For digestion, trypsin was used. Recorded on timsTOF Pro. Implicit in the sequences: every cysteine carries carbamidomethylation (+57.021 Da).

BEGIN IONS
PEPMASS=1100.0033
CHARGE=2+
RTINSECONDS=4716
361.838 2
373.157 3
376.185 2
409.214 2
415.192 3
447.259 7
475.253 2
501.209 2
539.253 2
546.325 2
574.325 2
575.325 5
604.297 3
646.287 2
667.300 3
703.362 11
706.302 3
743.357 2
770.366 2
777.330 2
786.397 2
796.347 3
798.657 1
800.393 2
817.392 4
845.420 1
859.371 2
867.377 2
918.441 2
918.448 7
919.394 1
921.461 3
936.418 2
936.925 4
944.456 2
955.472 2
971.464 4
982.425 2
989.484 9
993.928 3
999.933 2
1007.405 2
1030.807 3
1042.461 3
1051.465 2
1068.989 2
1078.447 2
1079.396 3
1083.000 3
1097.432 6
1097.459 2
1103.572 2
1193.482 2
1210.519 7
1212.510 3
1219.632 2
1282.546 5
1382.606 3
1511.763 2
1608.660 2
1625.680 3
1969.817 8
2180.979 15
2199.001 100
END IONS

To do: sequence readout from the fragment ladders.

The precursor's neutral mass is 2197.992 Da, given m/z 1100.0033 and charge 2+.

y series, read from the C-terminus, beginning at water plus a proton (19.018):
y ion 409.214: +390.196 = residues left unassigned
y ion 667.300: +258.086 = possibly E + E
y ion 796.347: +129.047 = E
y ion 867.377: +71.030 = A
y ion 1097.432: +230.055 = possibly D + D
y ion 1210.519: +113.087 = L/I
y ion 1382.606: +172.087 = a gap (could be A + T, in either order)
y ion 1625.680: +243.074 = a gap (could be D + Q, or E + N, in either order)
From the last y ion to the intact peptide (MH+): 573.32 = residues left unassigned

b series, read from the N-terminus, beginning at a proton (1.007):
b ion 475.253: +474.246 = residues left unassigned
b ion 574.325: +99.072 = V
b ion 703.362: +129.037 = E
b ion 918.448: +215.086 = a gap (could be N + T, or Q + S, in either order)
b ion 989.484: +71.036 = A

Across the two ladders, b 703.362 to the complement of y 1382.606: 114.04 = N
Across the two ladders, b 918.448 to the complement of y 1382.606: 101.05 = T

So far the sequence reads <474.246>VENTAL<230.055>AE<258.086><390.196>, with masses in place of the unread parts. Read L as L or I.

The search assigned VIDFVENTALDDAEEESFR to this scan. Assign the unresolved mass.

The gap of 474.246 is VIDF, calculated 474.248.
The gap of 230.055 is DD, calculated 230.054.
The gap of 258.086 is EE, calculated 258.085.
The gap of 390.196 is SFR, calculated 390.202.
The whole peptide comes to 2198.002 Da, against 2197.992 measured.

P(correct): 99%
Marked peaks: 376.185 -> IDF internal | 409.214 -> y3 | 447.259 -> a4 | 475.253 -> b4 | 546.325 -> a5 | 574.325 -> b5 | 667.300 -> y5 | 703.362 -> b6 | 796.347 -> y6 | 800.393 -> b7-NH3 | 867.377 -> y7 | 918.448 -> b8 | 936.418 -> y16²⁺ | 936.925 -> y16²⁺ M+1 | 982.425 -> y8 | 989.484 -> b9 | 993.928 -> y17²⁺ | 1097.432 -> y9 | 1193.482 -> y10-NH3 | 1210.519 -> y10 | 1382.606 -> y12 | 1608.660 -> y14-NH3 | 1625.680 -> y14 | 1969.817 -> y17-NH3 | 2199.001 -> prec